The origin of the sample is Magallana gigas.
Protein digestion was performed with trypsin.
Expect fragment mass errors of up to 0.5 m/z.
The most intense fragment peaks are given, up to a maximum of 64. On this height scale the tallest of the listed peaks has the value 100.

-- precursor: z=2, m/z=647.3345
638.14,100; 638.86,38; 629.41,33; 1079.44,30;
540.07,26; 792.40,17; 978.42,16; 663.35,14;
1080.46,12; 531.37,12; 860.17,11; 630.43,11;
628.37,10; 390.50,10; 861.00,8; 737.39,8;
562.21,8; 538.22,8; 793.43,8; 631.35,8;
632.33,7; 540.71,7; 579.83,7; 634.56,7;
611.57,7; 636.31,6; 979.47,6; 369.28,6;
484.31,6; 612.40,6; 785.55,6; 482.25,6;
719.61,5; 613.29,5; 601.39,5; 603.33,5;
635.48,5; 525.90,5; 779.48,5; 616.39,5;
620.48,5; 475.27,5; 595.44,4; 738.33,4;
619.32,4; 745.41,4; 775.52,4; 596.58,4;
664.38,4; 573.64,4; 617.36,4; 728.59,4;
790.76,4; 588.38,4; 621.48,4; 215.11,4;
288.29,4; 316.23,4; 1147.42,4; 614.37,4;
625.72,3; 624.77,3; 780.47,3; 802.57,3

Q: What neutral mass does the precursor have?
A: Neutral mass = 2 × (m/z − 1.00728) = 1292.654 Da.

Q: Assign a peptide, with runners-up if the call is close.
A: TLTWETSGTGIK
Confidence in the match: 99%

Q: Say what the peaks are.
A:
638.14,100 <p-H2O^2>; 638.86,38 <?>; 629.41,33 <?>; 1079.44,30 <y10>;
540.07,26 <y10^2>; 792.40,17 <y8>; 978.42,16 <y9>; 663.35,14 <y7>;
1080.46,12 <y10 isotope>; 531.37,12 <y10-H2O^2>; 860.17,11 <?>; 630.43,11 <?>;
628.37,10 <?>; 390.50,10 <?>; 861.00,8 <?>; 737.39,8 <?>;
562.21,8 <y6>; 538.22,8 <?>; 793.43,8 <y8 isotope>; 631.35,8 <?>;
632.33,7 <?>; 540.71,7 <?>; 579.83,7 <?>; 634.56,7 <?>;
611.57,7 <?>; 636.31,6 <?>; 979.47,6 <y9 isotope>; 369.28,6 <?>;
484.31,6 <b4-H2O>; 612.40,6 <?>; 785.55,6 <?>; 482.25,6 <?>;
719.61,5 <?>; 613.29,5 <?>; 601.39,5 <?>; 603.33,5 <a5>;
635.48,5 <?>; 525.90,5 <?>; 779.48,5 <?>; 616.39,5 <?>;
620.48,5 <?>; 475.27,5 <y5>; 595.44,4 <?>; 738.33,4 <?>;
619.32,4 <?>; 745.41,4 <?>; 775.52,4 <?>; 596.58,4 <?>;
664.38,4 <y7 isotope>; 573.64,4 <?>; 617.36,4 <?>; 728.59,4 <?>;
790.76,4 <?>; 588.38,4 <?>; 621.48,4 <?>; 215.11,4 <b2>;
288.29,4 <a3>; 316.23,4 <b3>; 1147.42,4 <?>; 614.37,4 <?>;
625.72,3 <?>; 624.77,3 <?>; 780.47,3 <?>; 802.57,3 <?>

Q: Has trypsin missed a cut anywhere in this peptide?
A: Zero.

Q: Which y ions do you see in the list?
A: y5, y6, y7, y8, y9 and y10.

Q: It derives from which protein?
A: alpha-L-fucosidase (CGI_10023342, K1QWY9), residues 422 to 433; the same sequence is also encoded elsewhere (other genes: 2).